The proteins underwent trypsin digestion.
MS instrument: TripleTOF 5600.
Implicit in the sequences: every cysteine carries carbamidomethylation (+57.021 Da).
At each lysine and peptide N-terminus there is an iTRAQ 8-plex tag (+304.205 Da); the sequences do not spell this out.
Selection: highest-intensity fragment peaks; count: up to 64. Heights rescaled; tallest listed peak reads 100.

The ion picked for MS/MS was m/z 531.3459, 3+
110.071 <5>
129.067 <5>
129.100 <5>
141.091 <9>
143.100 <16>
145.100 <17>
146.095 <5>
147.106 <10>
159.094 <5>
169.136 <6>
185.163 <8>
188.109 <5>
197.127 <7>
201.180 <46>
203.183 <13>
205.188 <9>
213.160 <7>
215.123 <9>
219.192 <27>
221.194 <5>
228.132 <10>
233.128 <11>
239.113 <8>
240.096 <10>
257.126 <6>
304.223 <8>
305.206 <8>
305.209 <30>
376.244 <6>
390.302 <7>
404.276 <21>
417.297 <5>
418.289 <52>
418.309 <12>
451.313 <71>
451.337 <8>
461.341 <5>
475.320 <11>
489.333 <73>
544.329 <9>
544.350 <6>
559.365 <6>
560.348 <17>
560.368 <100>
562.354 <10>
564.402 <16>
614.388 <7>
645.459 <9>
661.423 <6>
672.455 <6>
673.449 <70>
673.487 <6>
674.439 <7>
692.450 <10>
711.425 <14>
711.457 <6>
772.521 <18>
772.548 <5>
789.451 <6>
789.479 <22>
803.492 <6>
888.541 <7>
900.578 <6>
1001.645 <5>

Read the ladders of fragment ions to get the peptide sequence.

Neutral mass 1591.016 Da (precursor m/z 531.3459, 3+).

The y ions, taken from the C-terminus, build up from water plus a proton (19.018):
y1 451.313: +432.295 = K(+304.21)
y2 564.402: +113.089 = L/I
y3 692.450: +128.048 = Q
Last y ion to MH+: 899.57 = possibly K(+304.21) + Y, after taking off the terminal +304.21 (order not shown)

b series, N-terminal end first, starting from the mass of a proton (1.007):
b1 418.289: +417.282 = L/I with the terminal +304.21
b2 489.333: +71.044 = A
b3 560.368: +71.035 = A
b4 673.449: +113.081 = L/I
b5 772.521: +99.072 = V
b6 900.578: +128.057 = Q
Mass difference, last b ion to MH+ minus H2O: 673.43 = a gap of unknown composition

It matches IAALVQQIK, which is 1591.028 Da by calculation. Telling L from I takes more than these masses.

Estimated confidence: 99%
Matched peaks: 560.368 = b_3; 489.333 = b_2; 451.313 = y_1; 673.449 = b_4; 418.289 = b_1; 305.209 = whole tag; 772.521 = b_5; 564.402 = y_2; 228.132 = int VQ; 692.450 = y_3; 645.459 = a_4; 185.163 = int LV-28; 390.302 = a_1; 213.160 = int LV; 900.578 = b_6; 803.492 = y_4-17; 461.341 = a_2